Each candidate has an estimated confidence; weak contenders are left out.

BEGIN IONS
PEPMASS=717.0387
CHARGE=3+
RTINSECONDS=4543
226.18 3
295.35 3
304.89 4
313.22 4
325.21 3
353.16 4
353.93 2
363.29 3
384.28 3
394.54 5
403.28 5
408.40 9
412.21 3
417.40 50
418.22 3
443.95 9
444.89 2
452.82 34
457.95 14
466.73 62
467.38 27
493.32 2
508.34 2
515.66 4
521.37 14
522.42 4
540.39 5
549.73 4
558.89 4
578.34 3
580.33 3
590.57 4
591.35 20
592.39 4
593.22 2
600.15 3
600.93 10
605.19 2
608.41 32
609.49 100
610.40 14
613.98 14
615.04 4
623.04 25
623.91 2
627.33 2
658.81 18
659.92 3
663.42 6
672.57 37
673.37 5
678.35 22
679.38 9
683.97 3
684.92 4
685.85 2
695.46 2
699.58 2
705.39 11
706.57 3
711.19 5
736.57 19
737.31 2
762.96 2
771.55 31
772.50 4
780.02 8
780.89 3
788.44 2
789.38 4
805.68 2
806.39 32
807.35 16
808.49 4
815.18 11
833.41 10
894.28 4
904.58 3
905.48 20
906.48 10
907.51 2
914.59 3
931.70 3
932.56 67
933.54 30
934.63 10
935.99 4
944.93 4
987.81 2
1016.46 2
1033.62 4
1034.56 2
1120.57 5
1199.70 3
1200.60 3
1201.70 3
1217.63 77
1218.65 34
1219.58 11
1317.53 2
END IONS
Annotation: 363.29 -> y(3); 384.28 -> b(2); 408.40 -> b(6)-H2O++; 417.40 -> b(6)++; 457.95 -> b(7)-H2O++; 466.73 -> b(7)++; 493.32 -> a(3); 521.37 -> b(3); 522.42 -> b(3) isotope; 558.89 -> b(9)++; 591.35 -> y(5); 592.39 -> y(5) isotope; 608.41 -> b(4); 609.49 -> y(11)++; 613.98 -> b(10)-H2O++; 623.04 -> b(10)++; 658.81 -> y(12)++; 672.57 -> b(11)++; 678.35 -> y(6); 679.38 -> y(6) isotope; 705.39 -> b(5); 706.57 -> b(5) isotope; 736.57 -> b(12)++; 771.55 -> y(14)++; 780.02 -> b(13)++; 788.44 -> y(7)-H2O; 789.38 -> y(7)-NH3; 806.39 -> y(7); 807.35 -> y(7) isotope; 815.18 -> y(15)++; 833.41 -> b(6); 905.48 -> y(8); 906.48 -> y(8) isotope; 914.59 -> b(7)-H2O; 932.56 -> b(7); 933.54 -> b(7) isotope; 1033.62 -> y(9); 1034.56 -> y(9) isotope; 1120.57 -> y(10); 1217.63 -> y(11); 1218.65 -> y(11) isotope
Rank 1: (+229.16)-GPHSPQVPSQVQSPMTSR
Assignment confidence: very strong
Molecular formula: C88[13C]4H150N27[15N]O29S
Theoretical neutral mass: 2148.0949 Da
Mass error: -0.3 ppm
Bonds covered: 13 of 17
Protein's organism: Homo sapiens
Order not fixed by the main ion series: G1-P2, P14-M15, T16-R18

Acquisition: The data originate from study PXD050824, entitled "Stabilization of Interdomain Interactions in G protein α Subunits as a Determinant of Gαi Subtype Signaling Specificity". This one is from Homo sapiens. The enzyme used for digestion was trypsin. The fragmentation method was CID, and the measurements were made on Orbitrap Fusion. Fragment m/z values are accurate only to about 0.5.